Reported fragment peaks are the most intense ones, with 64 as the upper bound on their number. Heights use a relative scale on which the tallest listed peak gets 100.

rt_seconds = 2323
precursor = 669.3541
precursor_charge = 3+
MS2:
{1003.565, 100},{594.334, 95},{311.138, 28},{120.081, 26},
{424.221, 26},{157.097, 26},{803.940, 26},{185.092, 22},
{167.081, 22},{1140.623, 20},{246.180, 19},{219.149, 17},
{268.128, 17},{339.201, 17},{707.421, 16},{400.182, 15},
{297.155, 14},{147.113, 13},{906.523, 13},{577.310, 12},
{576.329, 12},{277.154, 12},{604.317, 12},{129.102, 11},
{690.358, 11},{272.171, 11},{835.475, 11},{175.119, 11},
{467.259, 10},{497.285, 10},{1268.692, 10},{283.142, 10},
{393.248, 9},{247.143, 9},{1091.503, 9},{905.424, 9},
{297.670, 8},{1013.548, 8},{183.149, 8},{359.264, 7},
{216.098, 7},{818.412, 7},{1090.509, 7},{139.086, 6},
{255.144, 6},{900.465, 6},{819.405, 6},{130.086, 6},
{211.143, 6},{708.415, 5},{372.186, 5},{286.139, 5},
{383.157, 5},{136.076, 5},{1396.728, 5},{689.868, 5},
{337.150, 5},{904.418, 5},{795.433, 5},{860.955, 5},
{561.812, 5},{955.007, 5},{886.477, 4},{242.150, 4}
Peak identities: 1003.57 y_9, 594.33 y_5, 157.10 a_2, 803.94 y_14²⁺, 185.09 b_2, 167.08 b_2-H2O, 1140.62 y_10, 268.13 b_3-H2O, 339.20 internal PLQ, 707.42 y_6, 400.18 b_4, 297.16 internal PAQ, 906.52 y_8, 577.31 y_5-NH3, 604.32 internal PLQQH, 690.36 y_12-NH3²⁺, 272.17 y_2, 835.48 y_7, 175.12 y_1, 467.26 internal PLQQ, 497.29 y_4, 1268.69 y_11, 297.67 y_5²⁺, 183.15 internal PL-CO, 216.10 internal TN, 255.14 y_2-NH3, 211.14 internal PL, 372.19 a_4, 286.14 b_3, 383.16 b_4-NH3, 1396.73 y_12, 795.43 y_14-NH3²⁺, 860.96 y_15²⁺, 955.01 y_17²⁺, 242.15 internal LQ
Best hit: PSTNPLQQHPAQLPPQPR
Estimated confidence: 99%
Close rivals: none in contention
PTMs: none
Chemical formula: C88H140N28O26
Calculated monoisotopic mass: 2005.0494 Da
Bonds covered: 15 of 17
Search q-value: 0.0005
Precursor neutral mass: 2005.040 Da
Residues the ladder does not order: P5-L6, P15-Q16

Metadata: Source species: Mus musculus. Experimental condition: material: male germ cells; fraction: fraction 5. The peptides come from proteins digested with trypsin. The instrument was Q Exactive HF, and the fragmentation method was HCD.